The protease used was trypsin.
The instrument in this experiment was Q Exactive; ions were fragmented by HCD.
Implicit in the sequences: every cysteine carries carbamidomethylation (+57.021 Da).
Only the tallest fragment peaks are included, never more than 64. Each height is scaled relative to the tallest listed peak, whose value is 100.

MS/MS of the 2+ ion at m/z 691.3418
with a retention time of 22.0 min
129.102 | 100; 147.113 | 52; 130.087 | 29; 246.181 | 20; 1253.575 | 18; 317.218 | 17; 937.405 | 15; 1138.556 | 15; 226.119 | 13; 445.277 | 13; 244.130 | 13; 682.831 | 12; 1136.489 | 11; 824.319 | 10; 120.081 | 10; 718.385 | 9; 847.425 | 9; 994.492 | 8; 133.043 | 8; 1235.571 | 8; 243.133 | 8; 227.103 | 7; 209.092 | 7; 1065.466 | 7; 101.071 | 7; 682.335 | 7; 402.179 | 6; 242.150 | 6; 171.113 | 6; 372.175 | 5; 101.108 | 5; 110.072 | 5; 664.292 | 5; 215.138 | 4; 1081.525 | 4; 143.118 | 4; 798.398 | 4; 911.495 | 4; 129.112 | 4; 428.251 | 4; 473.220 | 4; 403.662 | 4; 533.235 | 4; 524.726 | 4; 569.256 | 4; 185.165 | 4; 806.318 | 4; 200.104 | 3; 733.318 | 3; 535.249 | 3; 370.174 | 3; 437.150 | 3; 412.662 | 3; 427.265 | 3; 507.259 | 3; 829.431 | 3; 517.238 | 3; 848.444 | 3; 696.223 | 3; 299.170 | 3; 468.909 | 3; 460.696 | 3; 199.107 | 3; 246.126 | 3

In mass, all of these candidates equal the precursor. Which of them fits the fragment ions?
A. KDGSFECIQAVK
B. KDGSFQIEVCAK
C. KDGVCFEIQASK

It's A: KDGSFECIQAVK. Compare the matched b and y ions: 20 for A, 9 for B and 6 for C.

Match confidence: confident
Identified fragments:
129.102  y1-H2O+
147.113  y1+
130.087  y1-NH3+
246.181  y2+
1253.575  y11+
317.218  y3+
937.405  b8+
1138.556  y10+
226.119  b2-H2O+
445.277  y4+
244.130  b2+
682.831  precursor-NH3++
1136.489  b10+
824.319  b7+
120.081  imm(F)
718.385  y6+
847.425  y7+
994.492  y8+
133.043  imm(C(cam))
1235.571  b11+
227.103  b2-NH3+
1065.466  b9+
101.071  imm(Q)
682.335  precursor-H2O++
402.179  internal CIQ
242.150  internal IQ
171.113  internal AV
101.108  a1+
664.292  b6+
1081.525  y9+
143.118  internal AV-CO
428.251  y4-NH3+
403.662  b7-H2O++
533.235  b9++
524.726  b9-NH3++
806.318  b7-H2O+
200.104  internal QA
535.249  b5+
370.174  b4-H2O+
437.150  internal FEC
412.662  b7++
427.265  y4-H2O+
829.431  y7-H2O+
517.238  b5-H2O+
299.170  internal QAV
460.696  b8-NH3++